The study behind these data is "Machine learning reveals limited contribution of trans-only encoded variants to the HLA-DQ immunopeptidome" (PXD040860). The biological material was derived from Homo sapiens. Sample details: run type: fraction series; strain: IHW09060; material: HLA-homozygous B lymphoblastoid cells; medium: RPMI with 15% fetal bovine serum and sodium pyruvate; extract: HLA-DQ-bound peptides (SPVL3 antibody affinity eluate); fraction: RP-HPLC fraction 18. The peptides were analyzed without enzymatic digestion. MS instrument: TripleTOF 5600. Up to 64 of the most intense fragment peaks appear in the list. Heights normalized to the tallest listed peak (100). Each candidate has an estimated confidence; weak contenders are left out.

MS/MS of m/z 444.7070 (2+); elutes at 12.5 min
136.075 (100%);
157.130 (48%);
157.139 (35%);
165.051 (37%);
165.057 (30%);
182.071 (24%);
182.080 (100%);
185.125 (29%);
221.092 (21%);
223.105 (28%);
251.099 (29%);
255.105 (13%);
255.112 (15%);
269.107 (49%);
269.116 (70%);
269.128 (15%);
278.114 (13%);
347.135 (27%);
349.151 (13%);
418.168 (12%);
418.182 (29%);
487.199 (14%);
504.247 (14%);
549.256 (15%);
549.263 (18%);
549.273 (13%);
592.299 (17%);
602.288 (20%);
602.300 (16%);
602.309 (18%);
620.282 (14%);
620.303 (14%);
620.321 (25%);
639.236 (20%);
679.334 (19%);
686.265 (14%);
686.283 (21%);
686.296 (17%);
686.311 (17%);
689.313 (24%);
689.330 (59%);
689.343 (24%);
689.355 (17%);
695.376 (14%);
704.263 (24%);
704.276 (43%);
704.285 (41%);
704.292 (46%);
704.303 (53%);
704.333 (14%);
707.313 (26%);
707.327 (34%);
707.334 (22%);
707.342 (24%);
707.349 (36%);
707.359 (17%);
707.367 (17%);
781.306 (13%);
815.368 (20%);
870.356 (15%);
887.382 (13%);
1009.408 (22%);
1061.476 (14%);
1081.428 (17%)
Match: AIYGGSASY, probability 95%
Molecular formula: C40H57N9O14
Precursor error: -3.4 ppm
Intensity explained: 37%
Cleavages seen: 4 of 8
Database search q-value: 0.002
Organism: Homo sapiens
Peaks accounted for:
imm Y 136.08
a(2) 157.13
y(1) 182.08
b(2) 185.13
y(2)-H2O 251.10
y(2) 269.12
internal YGG 278.11
b(6) 549.26
a(7) 592.30
b(7)-H2O 602.29
b(7) 620.30
a(8) 679.33
y(7)-H2O 686.28
b(8)-H2O 689.33
y(7) 704.29
b(8) 707.33